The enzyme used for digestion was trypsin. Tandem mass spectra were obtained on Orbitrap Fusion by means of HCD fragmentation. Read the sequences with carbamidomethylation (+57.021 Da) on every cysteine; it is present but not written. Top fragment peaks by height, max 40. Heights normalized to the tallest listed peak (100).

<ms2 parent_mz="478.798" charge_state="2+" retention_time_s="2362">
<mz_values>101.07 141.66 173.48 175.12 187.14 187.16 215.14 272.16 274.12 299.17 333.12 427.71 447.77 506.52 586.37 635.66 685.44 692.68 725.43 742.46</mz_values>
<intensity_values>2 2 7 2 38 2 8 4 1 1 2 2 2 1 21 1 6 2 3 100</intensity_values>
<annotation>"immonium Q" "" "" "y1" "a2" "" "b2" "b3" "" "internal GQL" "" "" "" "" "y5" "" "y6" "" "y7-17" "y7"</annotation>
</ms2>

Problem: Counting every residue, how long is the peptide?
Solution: It contains 9 residues.

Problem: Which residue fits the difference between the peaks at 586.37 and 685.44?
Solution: The difference is 99.07, which corresponds to valine (V), residue mass 99.07.

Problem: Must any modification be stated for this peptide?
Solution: No, none to report.

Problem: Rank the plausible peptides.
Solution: TIGVGQLIR (99%)